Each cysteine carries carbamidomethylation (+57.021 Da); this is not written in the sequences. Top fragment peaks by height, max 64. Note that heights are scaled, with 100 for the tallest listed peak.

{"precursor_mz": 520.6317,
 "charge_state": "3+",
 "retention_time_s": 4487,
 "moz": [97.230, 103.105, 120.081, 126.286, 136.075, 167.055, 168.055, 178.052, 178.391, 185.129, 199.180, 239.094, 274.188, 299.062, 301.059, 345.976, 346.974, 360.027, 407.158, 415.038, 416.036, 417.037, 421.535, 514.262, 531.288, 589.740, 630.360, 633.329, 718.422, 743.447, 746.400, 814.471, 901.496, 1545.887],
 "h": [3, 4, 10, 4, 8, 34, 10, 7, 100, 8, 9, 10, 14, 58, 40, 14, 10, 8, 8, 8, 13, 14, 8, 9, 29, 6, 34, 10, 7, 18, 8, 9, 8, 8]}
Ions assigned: y2 at 274.19 | y4 at 531.29 | y5 at 630.36 | y6 at 743.45 | y7 at 814.47 | b6 at 633.33 | b7 at 746.40 | y4-NH3 at 514.26 | a2 at 199.18 | int AGYD at 407.16 | imm Y at 136.08
Hits:
1. ILAGYDLALVQEVR, fairly confident
Mods: none
Precursor mass error: +0.9 ppm
Share of listed intensity explained: 28%
Bonds covered: 6 of 13
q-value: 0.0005
Protein match: Deoxyribonuclease-1-like 2 (DNASE1L2, Q92874)

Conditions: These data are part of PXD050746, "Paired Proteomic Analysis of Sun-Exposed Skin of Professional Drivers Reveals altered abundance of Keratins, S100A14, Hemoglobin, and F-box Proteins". Sample species: Homo sapiens. Paired proteomic study of facial skin from professional drivers, whose one side of the face receives more sun through the vehicle window than the other. Each participant gave one sample from each side of the face; this dataset is the validation cohort of seven bus drivers, compared to an earlier cohort measured on another instrument. Conditions of this sample: material: facial skin (microdermabrasion sample). Protease: trypsin. MS/MS on Orbitrap Fusion Lumos, fragmentation by HCD.